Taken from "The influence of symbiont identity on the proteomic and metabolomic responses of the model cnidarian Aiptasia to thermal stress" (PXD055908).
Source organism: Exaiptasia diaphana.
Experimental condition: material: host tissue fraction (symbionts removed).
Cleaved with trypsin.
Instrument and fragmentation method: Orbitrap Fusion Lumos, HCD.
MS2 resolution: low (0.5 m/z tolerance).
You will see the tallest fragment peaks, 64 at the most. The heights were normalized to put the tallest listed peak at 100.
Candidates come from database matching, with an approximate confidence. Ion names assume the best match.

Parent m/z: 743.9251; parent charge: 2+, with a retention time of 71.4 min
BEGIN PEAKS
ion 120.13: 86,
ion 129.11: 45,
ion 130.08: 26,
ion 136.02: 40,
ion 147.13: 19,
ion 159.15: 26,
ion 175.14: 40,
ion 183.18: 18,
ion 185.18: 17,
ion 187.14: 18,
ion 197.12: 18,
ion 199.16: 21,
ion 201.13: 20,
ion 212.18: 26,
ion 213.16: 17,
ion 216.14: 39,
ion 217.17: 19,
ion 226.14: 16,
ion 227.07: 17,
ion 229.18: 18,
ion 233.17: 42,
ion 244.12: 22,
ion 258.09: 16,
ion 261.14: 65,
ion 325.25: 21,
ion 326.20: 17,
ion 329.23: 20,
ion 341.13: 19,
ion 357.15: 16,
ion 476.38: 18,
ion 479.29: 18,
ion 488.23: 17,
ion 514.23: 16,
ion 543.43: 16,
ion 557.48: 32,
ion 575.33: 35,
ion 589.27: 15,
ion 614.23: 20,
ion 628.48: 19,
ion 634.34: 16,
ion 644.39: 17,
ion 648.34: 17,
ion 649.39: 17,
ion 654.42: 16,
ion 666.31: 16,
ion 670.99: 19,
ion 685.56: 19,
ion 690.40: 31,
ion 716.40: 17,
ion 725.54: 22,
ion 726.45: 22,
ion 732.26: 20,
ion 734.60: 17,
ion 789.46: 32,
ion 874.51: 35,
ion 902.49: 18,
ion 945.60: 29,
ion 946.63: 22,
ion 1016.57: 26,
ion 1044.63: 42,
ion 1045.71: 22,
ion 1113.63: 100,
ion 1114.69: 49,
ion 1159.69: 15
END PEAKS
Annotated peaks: 175.14 y1, 476.38 y4, 575.33 y5, 690.40 y6, 789.46 y7, 902.49 y8, 1016.57 y9, 1113.63 y10, 557.48 y10++, 261.14 b2, 233.17 a2, 120.13 imm. F, 1114.69 y10 M+1
Rank 1: IFLPNIVDVGIMR
Confidence in the match: confident
Precursor mass error: -1.4 ppm | Matched intensity: 35% | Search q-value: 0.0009 | Observed mass: 1485.836 Da | Order not fixed by the main ion series: I1-F2, G10-M12